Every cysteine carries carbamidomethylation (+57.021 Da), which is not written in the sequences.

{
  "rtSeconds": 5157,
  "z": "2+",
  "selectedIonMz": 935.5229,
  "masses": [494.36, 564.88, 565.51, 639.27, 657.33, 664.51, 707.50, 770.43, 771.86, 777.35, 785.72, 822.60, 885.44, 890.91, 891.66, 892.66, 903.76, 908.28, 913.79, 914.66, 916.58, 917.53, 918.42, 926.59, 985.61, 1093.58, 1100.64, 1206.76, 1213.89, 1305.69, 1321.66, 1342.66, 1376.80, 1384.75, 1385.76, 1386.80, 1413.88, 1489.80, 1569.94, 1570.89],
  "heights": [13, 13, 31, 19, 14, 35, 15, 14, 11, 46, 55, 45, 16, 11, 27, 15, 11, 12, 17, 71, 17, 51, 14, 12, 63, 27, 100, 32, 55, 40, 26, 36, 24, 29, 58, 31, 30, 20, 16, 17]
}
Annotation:
mz,ion
494.36,y4
565.51,y5 +A
664.51,y6 +V
777.35,y7 +L
914.66,y8 +H
985.61,y9 +A
1100.64,y10 +D
1213.89,y11 +I
1342.66,y12 +E
1413.88,y13 +A
707.50,y13 2+
822.60,y15 2+ +TE
657.33,b6
770.43,b7 +I
885.44,b8 +D
1093.58,b10 +AH
1206.76,b11 +L
1305.69,b12 +V
1376.80,b13 +A
1489.80,b14 +L
639.27,b6-H2O
926.59,parent-H2O 2+
Possible peptides:
1) ILTEAEIDAHLVALAER(+6), confident
Mass error: +0.5 ppm
Matched intensity: 64%
Bonds covered: 12 of 16
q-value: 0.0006
Taxon: Mus musculus
Observed mass: 1869.031 Da
Order not fixed by the main ion series: T3-E4, A15-R17

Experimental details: Sample: Mus musculus. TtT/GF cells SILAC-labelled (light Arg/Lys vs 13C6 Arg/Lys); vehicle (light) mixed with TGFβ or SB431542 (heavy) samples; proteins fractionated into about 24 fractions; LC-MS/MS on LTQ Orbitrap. Recorded for this sample: strain: TtT/GF; material: cultured cells; silac mix: vehicle (light) and TGFβ (heavy); fraction: fraction 4. Proteolytic enzyme: trypsin. Note that the instrument was LTQ Orbitrap. MS2 resolution: low (0.5 m/z tolerance).